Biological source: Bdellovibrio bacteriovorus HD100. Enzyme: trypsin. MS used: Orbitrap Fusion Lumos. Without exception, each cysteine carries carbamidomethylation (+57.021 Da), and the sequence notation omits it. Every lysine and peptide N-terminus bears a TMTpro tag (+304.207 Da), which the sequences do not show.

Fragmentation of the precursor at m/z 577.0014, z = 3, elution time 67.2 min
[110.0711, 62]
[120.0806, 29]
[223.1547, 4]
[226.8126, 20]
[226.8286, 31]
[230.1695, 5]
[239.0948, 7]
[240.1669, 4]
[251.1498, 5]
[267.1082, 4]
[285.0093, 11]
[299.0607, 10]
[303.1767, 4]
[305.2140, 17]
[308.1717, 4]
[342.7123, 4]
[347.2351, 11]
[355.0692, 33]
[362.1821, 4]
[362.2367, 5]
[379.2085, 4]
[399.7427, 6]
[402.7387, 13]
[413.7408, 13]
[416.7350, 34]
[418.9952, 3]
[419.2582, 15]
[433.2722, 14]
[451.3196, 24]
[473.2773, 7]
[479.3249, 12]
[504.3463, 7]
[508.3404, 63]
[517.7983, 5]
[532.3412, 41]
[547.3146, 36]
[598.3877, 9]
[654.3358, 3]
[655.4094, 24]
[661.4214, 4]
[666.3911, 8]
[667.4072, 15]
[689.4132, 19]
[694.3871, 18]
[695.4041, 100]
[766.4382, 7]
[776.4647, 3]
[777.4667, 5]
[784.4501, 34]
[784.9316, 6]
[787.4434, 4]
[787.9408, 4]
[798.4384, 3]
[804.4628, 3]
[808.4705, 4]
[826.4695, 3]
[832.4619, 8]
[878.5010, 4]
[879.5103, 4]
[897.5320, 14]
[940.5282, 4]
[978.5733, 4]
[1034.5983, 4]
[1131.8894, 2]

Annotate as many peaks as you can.
110.07 = immonium H, 120.08 = immonium F, 223.15 = HL-CO internal, 251.15 = HL internal, 305.21 = cleaved tag, 416.74 = b4++, 419.26 = b1+, 451.32 = y1+, 473.28 = b5++, 504.35 = a2+, 517.80 = y6++, 532.34 = b2+, 598.39 = y2+, 655.41 = y3+, 667.41 = a3+, 695.40 = b3+, 766.44 = y4-H2O+, 784.45 = y4+, 804.46 = a4+, 832.46 = b4+, 897.53 = y5+, 1034.60 = y6+

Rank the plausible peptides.
NLYHLEGFK (confidence 99%)

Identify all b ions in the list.
b1, b2, b3, b4 and b5.